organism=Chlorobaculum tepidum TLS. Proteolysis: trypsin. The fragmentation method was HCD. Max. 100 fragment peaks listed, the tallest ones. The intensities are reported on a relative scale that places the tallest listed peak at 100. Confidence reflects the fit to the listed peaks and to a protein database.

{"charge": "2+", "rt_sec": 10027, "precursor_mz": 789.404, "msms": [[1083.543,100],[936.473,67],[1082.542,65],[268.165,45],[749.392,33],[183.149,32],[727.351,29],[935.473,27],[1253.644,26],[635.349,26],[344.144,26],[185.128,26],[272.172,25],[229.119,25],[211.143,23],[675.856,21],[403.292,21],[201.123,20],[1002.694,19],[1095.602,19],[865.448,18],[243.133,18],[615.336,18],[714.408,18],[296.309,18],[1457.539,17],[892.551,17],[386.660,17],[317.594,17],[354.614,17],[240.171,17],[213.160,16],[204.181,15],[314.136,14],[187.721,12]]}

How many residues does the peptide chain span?
It has 13 residues.

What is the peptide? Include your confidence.
LDPGIFWNSIYPR - fairly high, 90%

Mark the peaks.
a2 at 201.123, b2 at 229.119, internal-PGI at 268.165, y2 at 272.172, y5 at 635.349, y6 at 749.392, y7 at 935.473, y8 at 1082.542

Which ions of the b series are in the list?
b2.

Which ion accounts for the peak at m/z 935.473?
The peak at m/z 935.473 is the ion y7, which here means the last 7 residues (WNSIYPR), charge 1+.

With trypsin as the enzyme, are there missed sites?
None.